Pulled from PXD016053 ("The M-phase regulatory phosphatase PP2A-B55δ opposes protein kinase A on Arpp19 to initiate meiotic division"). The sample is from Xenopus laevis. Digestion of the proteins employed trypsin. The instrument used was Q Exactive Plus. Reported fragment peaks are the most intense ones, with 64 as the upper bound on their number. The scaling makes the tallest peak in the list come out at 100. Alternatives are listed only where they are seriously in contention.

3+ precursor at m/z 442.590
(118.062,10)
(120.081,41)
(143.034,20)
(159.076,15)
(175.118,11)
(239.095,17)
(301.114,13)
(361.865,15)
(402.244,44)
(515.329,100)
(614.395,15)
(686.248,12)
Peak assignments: y1+ +R (175.12); y3+ +VQ (402.24); y4+ +I (515.33); y5+ +V (614.40); b3+ +DAN (301.11); a2+ (159.08)
Proposed peptide: DANLLNAVIVQR
Posterior probability: 0.90
Modified residues: none
Chemical formula: C57H100N18O18
Theoretical neutral mass: 1324.7463 Da
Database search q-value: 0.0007
Observed mass: 1324.748 Da